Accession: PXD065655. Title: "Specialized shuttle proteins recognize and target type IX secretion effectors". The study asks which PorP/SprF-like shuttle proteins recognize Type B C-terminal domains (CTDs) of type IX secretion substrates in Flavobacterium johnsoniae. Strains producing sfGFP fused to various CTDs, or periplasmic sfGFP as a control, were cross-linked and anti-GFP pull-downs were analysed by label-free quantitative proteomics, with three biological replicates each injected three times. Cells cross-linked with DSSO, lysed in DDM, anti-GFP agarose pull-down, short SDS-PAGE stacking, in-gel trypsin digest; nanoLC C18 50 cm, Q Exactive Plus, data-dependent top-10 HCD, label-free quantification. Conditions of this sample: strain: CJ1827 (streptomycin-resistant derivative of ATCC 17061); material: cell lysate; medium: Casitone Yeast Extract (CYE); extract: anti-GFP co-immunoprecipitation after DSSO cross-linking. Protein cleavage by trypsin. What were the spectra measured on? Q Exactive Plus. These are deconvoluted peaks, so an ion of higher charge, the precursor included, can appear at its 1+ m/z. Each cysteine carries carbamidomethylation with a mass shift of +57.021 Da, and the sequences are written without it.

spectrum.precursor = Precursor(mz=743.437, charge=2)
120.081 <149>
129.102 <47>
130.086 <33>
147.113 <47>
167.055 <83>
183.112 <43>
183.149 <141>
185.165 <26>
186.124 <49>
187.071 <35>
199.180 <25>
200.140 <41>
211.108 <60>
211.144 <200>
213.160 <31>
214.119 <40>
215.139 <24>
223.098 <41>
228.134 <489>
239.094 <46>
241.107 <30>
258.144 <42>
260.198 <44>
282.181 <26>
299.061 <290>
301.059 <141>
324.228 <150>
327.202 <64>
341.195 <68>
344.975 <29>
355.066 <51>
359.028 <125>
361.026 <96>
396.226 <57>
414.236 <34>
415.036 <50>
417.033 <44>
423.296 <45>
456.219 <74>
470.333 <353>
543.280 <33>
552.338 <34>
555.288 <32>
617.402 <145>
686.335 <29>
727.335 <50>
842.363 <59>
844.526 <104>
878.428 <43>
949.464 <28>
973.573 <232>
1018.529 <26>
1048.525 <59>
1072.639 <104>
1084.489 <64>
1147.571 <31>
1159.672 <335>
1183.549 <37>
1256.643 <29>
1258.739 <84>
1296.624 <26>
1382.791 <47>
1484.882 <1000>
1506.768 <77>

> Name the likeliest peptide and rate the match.
INVSVENIFPLIK
Confidence: secure, 99%
Lower-ranked matches: none found

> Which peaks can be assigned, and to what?
147.113,y1
260.198,y2
470.333,y4
617.402,y5
844.526,y7
973.573,y8
1072.639,y9
1159.672,y10
1258.739,y11
228.134,b2
327.202,b3
414.236,b4
129.102,y1-H2O
130.086,y1-NH3
211.108,b2-NH3
396.226,b4-H2O
200.140,a2
324.228,int(PLI)
120.081,Imm-F

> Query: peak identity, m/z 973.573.
The m/z 973.573 peak is y8, meaning the last 8 residues (ENIFPLIK), charge 1+.